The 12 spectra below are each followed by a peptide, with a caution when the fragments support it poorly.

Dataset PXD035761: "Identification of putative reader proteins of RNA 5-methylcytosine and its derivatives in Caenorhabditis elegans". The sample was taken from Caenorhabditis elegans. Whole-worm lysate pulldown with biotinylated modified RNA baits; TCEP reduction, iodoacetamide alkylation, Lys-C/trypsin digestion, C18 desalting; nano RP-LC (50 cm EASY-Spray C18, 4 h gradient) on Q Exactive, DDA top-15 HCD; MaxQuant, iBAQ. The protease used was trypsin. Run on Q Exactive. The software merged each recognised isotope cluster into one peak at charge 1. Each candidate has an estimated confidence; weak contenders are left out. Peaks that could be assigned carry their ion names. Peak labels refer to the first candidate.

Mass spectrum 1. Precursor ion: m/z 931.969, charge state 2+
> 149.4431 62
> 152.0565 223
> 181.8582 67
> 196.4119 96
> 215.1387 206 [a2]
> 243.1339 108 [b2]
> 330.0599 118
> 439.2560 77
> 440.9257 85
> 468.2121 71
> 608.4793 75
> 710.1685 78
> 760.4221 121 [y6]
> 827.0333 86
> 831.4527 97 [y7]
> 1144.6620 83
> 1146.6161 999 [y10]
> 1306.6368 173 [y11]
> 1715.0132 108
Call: EILSNC[Carbamidomethyl]PFAATEELLR (90%)
Formula: C81H131N21O27S; Monoisotopic mass: 1861.9244 Da

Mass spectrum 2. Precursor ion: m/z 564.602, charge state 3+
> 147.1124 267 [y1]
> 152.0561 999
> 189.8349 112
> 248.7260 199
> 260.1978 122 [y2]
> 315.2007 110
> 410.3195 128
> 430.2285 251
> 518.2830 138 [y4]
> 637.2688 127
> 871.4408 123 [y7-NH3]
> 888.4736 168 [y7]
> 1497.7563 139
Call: DRM[Oxidation]QEQQEIEELK (90%)
Formula: C68H114N20O28S; Monoisotopic mass: 1690.7832 Da

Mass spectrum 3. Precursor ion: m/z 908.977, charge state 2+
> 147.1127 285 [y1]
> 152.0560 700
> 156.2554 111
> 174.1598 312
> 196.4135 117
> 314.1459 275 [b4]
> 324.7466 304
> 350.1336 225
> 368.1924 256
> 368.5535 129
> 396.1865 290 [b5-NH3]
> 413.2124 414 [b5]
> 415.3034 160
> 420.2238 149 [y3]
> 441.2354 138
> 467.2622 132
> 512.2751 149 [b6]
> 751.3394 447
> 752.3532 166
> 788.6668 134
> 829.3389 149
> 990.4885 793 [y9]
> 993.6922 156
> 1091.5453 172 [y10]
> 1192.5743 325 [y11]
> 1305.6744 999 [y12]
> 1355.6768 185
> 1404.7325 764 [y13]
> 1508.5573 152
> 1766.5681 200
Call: AGANVVLTTGGIDDLC[Carbamidomethyl]LK (90%)
Formula: C77H133N21O27S; Monoisotopic mass: 1815.9400 Da

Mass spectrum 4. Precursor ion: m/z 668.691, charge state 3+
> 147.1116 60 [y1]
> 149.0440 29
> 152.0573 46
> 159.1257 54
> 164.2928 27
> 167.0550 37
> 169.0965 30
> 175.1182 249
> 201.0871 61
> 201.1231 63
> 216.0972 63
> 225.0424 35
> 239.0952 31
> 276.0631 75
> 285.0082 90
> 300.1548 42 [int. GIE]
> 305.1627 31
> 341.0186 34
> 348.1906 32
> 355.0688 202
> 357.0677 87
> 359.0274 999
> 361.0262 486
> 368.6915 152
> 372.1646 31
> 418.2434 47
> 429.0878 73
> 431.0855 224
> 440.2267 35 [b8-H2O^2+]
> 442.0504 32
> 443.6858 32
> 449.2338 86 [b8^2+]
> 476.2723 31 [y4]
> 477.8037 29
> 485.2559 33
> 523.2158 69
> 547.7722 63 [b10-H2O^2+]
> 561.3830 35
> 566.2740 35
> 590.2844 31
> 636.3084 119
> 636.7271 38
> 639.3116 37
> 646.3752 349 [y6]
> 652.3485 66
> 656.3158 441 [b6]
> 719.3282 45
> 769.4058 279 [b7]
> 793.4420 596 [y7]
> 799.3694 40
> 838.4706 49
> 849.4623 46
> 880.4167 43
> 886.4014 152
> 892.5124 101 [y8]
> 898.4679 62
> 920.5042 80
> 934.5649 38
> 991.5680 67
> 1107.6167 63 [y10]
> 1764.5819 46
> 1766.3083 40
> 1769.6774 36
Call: MGRPVDIQTNVFGIEVTK (90%)
Formula: C88H146N24O27S; Monoisotopic mass: 2003.0510 Da

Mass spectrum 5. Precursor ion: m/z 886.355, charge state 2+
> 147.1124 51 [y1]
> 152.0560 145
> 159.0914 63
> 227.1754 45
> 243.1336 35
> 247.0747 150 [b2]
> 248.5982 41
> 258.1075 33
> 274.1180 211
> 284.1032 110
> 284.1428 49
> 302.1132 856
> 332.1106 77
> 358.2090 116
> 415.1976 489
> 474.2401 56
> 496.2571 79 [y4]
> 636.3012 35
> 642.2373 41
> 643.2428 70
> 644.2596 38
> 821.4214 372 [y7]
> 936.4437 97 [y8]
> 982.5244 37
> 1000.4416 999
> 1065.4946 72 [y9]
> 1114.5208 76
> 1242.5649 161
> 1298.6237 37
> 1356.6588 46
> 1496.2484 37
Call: MDTDDEEDPLDAFMK (90%)
Formula: C73H110N16O31S2; Monoisotopic mass: 1770.6964 Da

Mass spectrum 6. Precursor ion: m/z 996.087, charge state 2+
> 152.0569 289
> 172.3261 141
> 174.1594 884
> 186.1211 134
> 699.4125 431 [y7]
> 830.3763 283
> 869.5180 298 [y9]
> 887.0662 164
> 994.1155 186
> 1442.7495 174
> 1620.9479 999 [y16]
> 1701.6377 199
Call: GIVTPTAIQIQGIPVALSGR (60%)

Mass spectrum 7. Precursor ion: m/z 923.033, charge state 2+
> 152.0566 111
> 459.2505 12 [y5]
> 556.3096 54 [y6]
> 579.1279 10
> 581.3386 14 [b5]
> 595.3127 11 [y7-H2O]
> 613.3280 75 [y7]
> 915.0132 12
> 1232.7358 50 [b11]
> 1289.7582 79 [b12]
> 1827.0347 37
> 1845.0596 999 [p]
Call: [Gln->pyro-Glu]-QVLTRPLSLIQGPPGTGK (60%)

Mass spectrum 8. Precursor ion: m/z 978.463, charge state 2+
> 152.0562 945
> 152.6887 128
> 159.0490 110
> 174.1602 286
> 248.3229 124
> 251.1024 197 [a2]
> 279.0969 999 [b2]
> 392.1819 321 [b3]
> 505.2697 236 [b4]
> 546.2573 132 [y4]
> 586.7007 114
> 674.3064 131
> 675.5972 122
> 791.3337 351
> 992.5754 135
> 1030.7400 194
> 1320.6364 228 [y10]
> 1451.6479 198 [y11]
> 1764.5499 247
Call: DYLLMEQEFIQNQER (90%)
Formula: C85H130N22O29S; Monoisotopic mass: 1954.9095 Da

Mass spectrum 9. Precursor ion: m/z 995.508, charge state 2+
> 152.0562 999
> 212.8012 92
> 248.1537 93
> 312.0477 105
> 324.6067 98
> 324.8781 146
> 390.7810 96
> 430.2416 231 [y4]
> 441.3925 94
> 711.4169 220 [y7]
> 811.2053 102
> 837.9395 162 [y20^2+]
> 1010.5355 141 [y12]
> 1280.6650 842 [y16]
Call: GGSGGPPSIGGGVGGGGAPLAPTGR (60%)

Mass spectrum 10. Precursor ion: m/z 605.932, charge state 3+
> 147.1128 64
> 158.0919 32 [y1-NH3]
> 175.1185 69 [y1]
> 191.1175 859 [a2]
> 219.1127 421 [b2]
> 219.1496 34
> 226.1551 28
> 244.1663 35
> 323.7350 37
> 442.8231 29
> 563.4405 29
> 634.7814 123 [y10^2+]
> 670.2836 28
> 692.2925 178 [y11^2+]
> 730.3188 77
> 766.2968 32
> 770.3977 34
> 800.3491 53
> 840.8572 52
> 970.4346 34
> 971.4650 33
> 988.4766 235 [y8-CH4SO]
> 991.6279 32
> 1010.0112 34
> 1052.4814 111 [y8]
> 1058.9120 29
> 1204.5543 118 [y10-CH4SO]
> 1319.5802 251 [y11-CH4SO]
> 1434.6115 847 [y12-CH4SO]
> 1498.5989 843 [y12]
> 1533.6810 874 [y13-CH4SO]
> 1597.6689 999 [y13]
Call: AFVDDTDTETM[Oxidation]RNER (90%)
Formula: C72H114N22O31S; Monoisotopic mass: 1814.7741 Da

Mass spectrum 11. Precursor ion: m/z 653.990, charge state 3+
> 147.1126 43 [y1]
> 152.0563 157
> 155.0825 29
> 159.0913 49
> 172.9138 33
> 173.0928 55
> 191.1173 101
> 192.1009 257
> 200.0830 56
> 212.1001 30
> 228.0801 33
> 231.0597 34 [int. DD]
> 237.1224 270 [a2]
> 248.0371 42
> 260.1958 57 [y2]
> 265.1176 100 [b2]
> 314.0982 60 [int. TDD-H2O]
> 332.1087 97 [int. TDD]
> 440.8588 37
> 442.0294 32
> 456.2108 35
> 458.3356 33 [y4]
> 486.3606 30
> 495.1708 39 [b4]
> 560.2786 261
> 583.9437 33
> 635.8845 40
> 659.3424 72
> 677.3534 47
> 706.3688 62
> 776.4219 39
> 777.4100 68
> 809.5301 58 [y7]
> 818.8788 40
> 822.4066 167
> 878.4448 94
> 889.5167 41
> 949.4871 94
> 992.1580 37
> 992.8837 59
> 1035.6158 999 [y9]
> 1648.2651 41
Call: YTDDVDSEPETLHVVLK (90%)
Formula: C86H134N20O32; Monoisotopic mass: 1958.9473 Da

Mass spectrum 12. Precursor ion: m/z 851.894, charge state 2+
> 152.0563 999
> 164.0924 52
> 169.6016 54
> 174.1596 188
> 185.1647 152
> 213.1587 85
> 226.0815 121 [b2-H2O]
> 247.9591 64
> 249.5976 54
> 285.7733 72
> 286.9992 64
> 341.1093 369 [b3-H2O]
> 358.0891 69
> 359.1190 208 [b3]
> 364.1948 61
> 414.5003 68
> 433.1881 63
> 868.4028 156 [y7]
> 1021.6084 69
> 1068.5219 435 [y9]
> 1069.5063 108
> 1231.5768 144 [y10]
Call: ENDLYSLYQSDDLK (90%)
Formula: C74H111N17O29; Monoisotopic mass: 1701.7734 Da